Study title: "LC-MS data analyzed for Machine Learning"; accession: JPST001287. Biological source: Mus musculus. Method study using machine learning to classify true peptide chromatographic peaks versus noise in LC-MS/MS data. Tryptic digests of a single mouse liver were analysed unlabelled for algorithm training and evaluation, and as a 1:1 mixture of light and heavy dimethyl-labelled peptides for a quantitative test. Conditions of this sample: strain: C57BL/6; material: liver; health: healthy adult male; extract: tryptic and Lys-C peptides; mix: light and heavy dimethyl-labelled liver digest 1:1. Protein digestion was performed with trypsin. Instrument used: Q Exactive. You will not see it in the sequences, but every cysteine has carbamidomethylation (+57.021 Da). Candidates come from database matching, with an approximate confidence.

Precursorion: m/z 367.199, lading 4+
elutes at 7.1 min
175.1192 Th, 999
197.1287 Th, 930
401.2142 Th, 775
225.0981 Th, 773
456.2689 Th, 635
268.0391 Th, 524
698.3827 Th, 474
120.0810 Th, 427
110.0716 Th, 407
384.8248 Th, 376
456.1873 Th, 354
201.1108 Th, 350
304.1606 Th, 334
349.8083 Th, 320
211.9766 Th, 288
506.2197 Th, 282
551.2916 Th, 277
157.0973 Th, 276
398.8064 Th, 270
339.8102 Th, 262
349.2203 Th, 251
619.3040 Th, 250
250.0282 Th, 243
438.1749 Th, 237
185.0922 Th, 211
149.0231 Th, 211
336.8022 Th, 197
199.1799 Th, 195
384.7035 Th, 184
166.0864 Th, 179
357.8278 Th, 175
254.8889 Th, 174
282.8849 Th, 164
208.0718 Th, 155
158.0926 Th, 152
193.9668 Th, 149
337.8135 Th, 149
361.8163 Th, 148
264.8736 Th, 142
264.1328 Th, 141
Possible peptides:
1. SHSSGVGK(me2)PLSPER (85%)
Formula: C62H104N20O21
Calculated mass: 1464.7685 Da
From protein: Histidine ammonia-lyase (Hal, P35492)
Position in protein: 193-206
Order taken from the database: S1-H2, S3-G5, G7-K8, P9-S11
Explained peaks: 110.0716 imm(H), 157.0973 int(GV), 158.0926 y1-NH3, 175.1192 y1, 185.0922 int(SP), 201.1108 y3++, 225.0981 b2, 304.1606 y2, 384.7035 b8++, 401.2142 y3, 438.1749 b5-H2O, 456.1873 b5, 456.2689 y8++, 698.3827 y6